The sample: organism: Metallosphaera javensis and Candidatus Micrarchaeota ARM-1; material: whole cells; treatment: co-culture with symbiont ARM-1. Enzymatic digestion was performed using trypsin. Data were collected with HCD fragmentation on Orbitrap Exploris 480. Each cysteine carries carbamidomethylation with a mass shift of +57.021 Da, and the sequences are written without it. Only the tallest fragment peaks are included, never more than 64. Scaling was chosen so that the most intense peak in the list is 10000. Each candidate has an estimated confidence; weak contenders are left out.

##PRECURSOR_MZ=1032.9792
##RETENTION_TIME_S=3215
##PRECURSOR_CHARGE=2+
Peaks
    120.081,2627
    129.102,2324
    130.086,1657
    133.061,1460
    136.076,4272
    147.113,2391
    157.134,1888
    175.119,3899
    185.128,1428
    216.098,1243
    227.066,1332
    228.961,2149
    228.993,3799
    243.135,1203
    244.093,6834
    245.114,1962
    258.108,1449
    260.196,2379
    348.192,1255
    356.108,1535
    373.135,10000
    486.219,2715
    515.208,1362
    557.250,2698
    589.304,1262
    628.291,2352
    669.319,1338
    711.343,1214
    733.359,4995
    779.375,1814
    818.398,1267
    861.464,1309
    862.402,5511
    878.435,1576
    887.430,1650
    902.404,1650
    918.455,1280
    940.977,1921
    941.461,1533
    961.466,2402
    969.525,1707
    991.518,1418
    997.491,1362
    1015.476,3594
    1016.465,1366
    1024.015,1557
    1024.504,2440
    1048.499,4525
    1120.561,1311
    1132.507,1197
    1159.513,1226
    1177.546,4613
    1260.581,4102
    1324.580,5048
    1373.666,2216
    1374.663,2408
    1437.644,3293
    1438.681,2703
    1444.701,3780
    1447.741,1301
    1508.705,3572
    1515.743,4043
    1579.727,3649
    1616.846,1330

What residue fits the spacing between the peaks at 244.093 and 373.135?
The difference is 129.042, which corresponds to glutamate (E), residue mass 129.043.

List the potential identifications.
DQEIAALM(ox)ESVEGSQNTAR 0.99

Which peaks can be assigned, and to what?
[(157.134, "internal IA-CO"), (175.119, "y1"), (185.128, "internal IA"), (216.098, "a2"), (227.066, "b2-NH3"), (243.135, "internal EI"), (244.093, "b2"), (258.108, "internal QE"), (356.108, "b3-NH3"), (373.135, "b3"), (486.219, "b4"), (557.250, "b5"), (589.304, "y5"), (628.291, "b6"), (733.359, "y7"), (862.402, "y8"), (961.466, "y9"), (1048.499, "y10"), (1177.546, "y11"), (1260.581, "y12-CH4SO"), (1324.580, "y12"), (1373.666, "y13-CH4SO"), (1374.663, "y13-CH4SO 13C"), (1437.644, "y13"), (1444.701, "y14-CH4SO"), (1508.705, "y14"), (1515.743, "y15-CH4SO"), (1579.727, "y15")]